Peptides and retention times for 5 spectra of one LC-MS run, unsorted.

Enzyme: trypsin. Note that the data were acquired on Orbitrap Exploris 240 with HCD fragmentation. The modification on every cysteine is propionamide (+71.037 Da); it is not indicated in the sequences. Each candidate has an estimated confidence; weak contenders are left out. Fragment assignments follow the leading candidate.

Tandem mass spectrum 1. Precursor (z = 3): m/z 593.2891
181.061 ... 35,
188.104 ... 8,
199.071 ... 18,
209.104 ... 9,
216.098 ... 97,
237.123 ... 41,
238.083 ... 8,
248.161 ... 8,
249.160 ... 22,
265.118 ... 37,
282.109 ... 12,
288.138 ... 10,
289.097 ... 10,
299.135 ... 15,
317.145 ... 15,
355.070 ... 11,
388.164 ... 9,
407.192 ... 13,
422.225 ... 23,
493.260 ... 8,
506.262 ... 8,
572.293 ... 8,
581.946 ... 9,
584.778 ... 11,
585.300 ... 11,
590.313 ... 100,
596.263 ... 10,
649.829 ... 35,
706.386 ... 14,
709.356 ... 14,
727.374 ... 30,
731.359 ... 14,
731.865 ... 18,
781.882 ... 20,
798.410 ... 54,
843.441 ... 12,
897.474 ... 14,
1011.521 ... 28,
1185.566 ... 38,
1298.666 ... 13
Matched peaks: {"a2": 188.104, "b2-NH3": 199.071, "internal-AH": 209.104, "b2": 216.098, "internal-TY-CO": 237.123, "y2": 248.161, "internal-TY": 265.118, "internal-IC": 288.138, "internal-CN": 289.097, "b3-H2O": 299.135, "b3": 317.145, "internal-CNV": 388.164, "y4": 422.225, "y5": 493.260, "y10++": 506.262, "y11-NH3++": 584.778, "y6": 590.313, "y12++": 649.829, "y7-H2O": 709.356, "y7": 727.374, "y13++": 731.359, "y13++ isotope": 731.865, "y14++": 781.882, "y8": 798.410, "y9": 897.474, "y10": 1011.521, "y11": 1185.566, "y12": 1298.666}
Suggested sequence: SQTYICNVAHPASSTK (prob. 99%)
tR = 16.2 min

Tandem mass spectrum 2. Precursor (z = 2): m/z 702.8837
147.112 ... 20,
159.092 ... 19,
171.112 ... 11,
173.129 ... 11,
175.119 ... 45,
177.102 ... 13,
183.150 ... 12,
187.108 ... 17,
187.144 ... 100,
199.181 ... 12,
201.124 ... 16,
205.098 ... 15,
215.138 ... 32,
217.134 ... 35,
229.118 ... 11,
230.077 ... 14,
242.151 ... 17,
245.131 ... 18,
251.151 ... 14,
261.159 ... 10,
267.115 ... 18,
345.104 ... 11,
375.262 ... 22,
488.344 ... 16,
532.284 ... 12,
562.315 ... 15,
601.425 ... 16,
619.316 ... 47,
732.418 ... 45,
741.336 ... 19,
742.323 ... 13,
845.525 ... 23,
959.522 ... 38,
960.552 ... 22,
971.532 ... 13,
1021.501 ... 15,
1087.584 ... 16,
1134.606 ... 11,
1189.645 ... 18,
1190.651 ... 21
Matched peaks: {"y1": 175.119, "a2": 177.102, "b2": 205.098, "y5": 532.284, "y6": 619.316, "y9": 959.522, "y10": 1087.584}
Suggested sequence: GFLQNLLSASQAR (prob. 99%)
tR = 33.3 min

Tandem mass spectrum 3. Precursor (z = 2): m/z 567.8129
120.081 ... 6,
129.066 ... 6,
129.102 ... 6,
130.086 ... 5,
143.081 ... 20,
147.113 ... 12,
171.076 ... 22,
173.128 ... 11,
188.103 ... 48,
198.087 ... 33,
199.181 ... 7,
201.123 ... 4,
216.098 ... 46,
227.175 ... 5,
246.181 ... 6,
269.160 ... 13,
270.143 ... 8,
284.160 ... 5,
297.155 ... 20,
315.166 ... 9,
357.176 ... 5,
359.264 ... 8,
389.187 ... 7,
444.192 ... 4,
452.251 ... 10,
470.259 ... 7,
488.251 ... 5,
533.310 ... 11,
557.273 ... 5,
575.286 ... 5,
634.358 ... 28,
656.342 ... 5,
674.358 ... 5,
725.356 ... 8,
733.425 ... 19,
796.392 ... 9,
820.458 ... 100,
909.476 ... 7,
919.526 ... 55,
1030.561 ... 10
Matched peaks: {"y1-H2O": 129.102, "y1-NH3": 130.086, "y1": 147.113, "internal-TV-CO": 173.128, "a2": 188.103, "b2-H2O": 198.087, "internal-TV": 201.123, "b2": 216.098, "y2": 246.181, "b3-H2O": 297.155, "b3": 315.166, "y3": 359.264, "internal-TCL": 389.187, "internal-VTCL": 488.251, "y4": 533.310, "y5": 634.358, "y6": 733.425, "y7": 820.458, "y8": 919.526}
Suggested sequence: NTVSVTCLVK (prob. 99%)
tR = 21.4 min

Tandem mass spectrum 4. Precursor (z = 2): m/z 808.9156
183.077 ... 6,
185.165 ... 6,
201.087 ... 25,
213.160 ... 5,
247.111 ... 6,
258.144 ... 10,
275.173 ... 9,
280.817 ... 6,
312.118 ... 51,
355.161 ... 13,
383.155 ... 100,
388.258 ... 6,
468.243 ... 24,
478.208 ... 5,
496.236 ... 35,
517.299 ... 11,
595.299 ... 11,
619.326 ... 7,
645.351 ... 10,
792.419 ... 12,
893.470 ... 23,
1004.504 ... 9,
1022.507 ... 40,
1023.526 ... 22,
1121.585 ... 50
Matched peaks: {"b2": 183.077, "internal-IV-CO": 185.165, "internal-AE": 201.087, "internal-IV": 213.160, "y2-NH3": 258.144, "y2": 275.173, "b3": 312.118, "a4": 355.161, "b4": 383.155, "y3": 388.258, "a5": 468.243, "b5": 496.236, "y4": 517.299, "b6": 595.299, "y5": 645.351, "y6": 792.419, "y7": 893.470, "y8-H2O": 1004.504, "y8": 1022.507, "y9": 1121.585}
Suggested sequence: (pyro)-QAEAIVETFQELQK (prob. 90%)
tR = 41.5 min

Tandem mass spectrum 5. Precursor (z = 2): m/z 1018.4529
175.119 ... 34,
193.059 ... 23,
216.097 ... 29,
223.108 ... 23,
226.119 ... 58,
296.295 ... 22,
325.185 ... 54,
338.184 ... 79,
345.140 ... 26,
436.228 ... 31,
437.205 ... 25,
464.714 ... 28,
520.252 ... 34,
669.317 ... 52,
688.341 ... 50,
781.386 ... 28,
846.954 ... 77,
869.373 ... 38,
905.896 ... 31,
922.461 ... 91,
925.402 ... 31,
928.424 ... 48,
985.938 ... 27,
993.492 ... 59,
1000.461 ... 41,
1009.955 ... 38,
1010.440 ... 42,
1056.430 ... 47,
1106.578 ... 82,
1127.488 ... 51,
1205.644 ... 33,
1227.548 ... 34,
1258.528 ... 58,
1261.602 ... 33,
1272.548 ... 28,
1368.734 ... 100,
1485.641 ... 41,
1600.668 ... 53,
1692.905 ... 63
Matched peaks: {"y1": 175.119, "y2": 338.184, "internal-QES": 345.140, "b4": 436.228, "y15++": 869.373, "y8": 925.402, "parent-NH3++": 1009.955, "y9": 1056.430, "y10": 1127.488, "y11": 1258.528, "y13": 1485.641, "y14": 1600.668}
Suggested sequence: NIAHDNLMAMAQESGDYR (prob. 99%)
tR = 24.2 min